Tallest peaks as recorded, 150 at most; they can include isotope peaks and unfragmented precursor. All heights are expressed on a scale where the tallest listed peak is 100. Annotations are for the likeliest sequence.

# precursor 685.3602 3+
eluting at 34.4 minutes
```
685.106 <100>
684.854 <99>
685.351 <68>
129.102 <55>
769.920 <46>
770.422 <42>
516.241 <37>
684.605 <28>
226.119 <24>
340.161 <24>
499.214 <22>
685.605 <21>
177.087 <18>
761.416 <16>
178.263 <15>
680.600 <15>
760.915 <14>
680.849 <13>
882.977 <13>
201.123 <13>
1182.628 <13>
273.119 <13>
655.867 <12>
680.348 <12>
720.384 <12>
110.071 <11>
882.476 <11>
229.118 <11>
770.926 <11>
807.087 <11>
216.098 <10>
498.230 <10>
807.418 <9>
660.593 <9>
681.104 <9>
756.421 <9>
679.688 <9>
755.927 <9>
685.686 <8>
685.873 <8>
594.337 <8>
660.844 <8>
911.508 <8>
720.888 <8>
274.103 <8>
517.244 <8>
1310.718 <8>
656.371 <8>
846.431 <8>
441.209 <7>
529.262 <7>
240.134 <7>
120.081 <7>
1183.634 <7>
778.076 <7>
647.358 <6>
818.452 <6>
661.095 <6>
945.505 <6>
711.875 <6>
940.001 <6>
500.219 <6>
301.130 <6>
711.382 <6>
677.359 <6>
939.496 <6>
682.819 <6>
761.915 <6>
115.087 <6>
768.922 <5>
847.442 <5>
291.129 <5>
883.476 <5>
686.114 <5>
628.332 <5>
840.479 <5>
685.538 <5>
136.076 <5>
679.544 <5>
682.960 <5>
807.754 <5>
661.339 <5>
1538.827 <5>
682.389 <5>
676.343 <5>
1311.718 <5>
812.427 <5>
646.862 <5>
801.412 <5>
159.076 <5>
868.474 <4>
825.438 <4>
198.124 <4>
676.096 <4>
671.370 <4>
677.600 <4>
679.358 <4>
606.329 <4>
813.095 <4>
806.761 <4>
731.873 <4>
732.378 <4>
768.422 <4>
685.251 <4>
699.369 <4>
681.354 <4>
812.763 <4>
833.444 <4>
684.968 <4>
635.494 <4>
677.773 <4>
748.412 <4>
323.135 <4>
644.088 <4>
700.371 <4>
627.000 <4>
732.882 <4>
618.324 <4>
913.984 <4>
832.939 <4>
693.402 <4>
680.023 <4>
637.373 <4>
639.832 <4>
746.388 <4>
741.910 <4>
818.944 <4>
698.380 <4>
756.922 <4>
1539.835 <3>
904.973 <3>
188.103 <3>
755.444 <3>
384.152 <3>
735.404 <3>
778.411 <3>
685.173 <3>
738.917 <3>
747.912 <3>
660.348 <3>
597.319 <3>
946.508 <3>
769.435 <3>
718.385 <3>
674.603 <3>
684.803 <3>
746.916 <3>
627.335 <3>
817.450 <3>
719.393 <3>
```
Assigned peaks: 177.087 [y2 +TG], 291.129 [y3 +N], 516.241 [y5 +PQ], 229.118 [b2 +VE], 529.262 [b5 +KGD], 628.332 [b6 +V], 699.369 [b7 +A], 846.431 [b8 +F], 945.505 [b9 +V], 720.384 [b13²⁺], 1538.827 [b14 +V], 769.920 [b14²⁺], 818.452 [b15²⁺ +P], 882.476 [b16²⁺ +Q], 939.496 [b17²⁺ +N], 159.076 [y2-H2O], 273.119 [y3-H2O], 274.103 [y3-NH3], 498.230 [y5-H2O], 499.214 [y5-NH3], 904.973 [y17-NH3²⁺], 597.319 [b11-NH3²⁺], 711.382 [b13-H2O²⁺], 711.875 [b13-NH3²⁺], 760.915 [b14-H2O²⁺], 201.123 [a2], 671.370 [a7], 679.358 [prec-H2O³⁺], 679.688 [prec-NH3³⁺], 188.103 [int NT-CO], 198.124 [int PQ-CO], 216.098 [int NT], 226.119 [int PQ], 340.161 [int PQN], 441.209 [int PQNT], 110.071 [immonium H], 120.081 [immonium F], 500.219 [y5-NH3 13C], 517.244 [y5 13C], 680.023 [prec-NH3³⁺ 13C], 720.888 [b13²⁺ 13C], 761.416 [b14-H2O²⁺ 13C], 761.915 [b14-H2O²⁺ 13C2], 770.422 [b14²⁺ 13C], 770.926 [b14²⁺ 13C2], 847.442 [b8 13C], 882.977 [b16²⁺ 13C], 883.476 [b16²⁺ 13C2], 940.001 [b17²⁺ 13C], 946.508 [b9 13C], 1539.835 [b14 13C]
Peptide: VEKGDVAFVKHQTVPQNTG
Est. probability: 99%
Precursor error: -0.2 ppm
Bonds covered: 11 of 18
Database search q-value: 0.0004
Species: Homo sapiens
Measured neutral mass: 2053.059 Da
Order not fixed by the main ion series: V1-E2, K3-D5, K10-T13, T18-G19

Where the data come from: Sample from Homo sapiens. Conditions of this sample: material: brain tumor tissue; clinical group: medulloblastoma; extract: HLA class II immunoprecipitation (Tü39 and L243). Keep in mind that nobody digested this sample with a protease before measuring it. Mass spectrometer: Orbitrap Fusion Lumos. Fragmentation method: HCD.